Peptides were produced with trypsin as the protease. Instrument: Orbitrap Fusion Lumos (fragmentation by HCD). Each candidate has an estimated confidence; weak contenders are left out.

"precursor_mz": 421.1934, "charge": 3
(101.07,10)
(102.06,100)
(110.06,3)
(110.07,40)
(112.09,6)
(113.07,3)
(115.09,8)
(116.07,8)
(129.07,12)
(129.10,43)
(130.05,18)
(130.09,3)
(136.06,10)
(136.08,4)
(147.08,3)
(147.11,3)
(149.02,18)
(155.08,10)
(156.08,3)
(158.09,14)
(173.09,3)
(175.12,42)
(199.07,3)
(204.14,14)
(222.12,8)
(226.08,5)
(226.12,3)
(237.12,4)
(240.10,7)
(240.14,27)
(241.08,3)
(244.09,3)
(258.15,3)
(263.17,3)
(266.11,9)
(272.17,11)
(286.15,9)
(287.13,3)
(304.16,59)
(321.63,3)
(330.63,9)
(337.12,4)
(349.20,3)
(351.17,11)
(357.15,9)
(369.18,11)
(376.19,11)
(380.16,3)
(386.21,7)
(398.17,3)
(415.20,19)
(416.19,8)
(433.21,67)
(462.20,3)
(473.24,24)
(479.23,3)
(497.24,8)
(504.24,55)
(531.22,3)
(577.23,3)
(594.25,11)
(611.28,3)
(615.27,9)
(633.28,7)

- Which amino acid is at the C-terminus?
  Arginine [R].

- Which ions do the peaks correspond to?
  101.07 → imm(Q)
102.06 → a_1
112.09 → imm(R-NH3)
158.09 → y_1-NH3
175.12 → y_1
226.08 → int. NE-H2O
240.14 → b_2-H2O
244.09 → int. NE
258.15 → b_2
286.15 → y_2-H2O
287.13 → y_2-NH3
304.16 → y_2
369.18 → b_3-H2O
386.21 → int. KEQ
415.20 → y_3-H2O
433.21 → y_3
497.24 → b_4-H2O
504.24 → y_4
611.28 → b_5-H2O
615.27 → y_5-H2O
633.28 → y_5

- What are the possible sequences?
  - EKEQNEAEER	99%

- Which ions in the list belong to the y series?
  y1, y2, y3, y4 and y5.